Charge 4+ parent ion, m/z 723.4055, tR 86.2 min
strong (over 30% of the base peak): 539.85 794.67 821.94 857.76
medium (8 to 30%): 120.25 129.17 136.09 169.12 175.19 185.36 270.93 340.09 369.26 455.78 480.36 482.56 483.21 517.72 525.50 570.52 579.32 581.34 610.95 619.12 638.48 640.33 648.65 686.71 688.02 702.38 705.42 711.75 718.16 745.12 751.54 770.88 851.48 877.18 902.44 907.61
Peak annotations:
* 857.76 = y16++
* 539.85 = b10++ or y15+++
* 175.19 = y1
* 579.32 = y5
* 525.50 = b5
* 638.48 = b6
* 480.36 = y4
* 751.54 = b7
* 688.02 = y13++
* 120.25 = immonium F
ID: KSPLVLLDDPVPLEKVEPGDAVVAFSR
How sure: 0.90
Could also be: none in contention
PTMs: none | Calculated mass: 2889.5852 Da | Mass error: +2.7 ppm | Share of listed intensity explained: 36% | Bonds covered: 8 of 26 | Protein: Helicase (KEC54_04010, A0AAX3WJJ2) | Protein's organism: Methylorubrum extorquens | Order taken from the database: K1-V5, D8-V11, P12-E14, K15-V22, A24-S26

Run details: The sample was sourced from Methylorubrum extorquens PA1. Sample details: strain: PA1; material: bacterial cells. Digestion: trypsin. MS2 spectra: HCD, acquired on Orbitrap Fusion. MS2 resolution: low (0.5 m/z tolerance).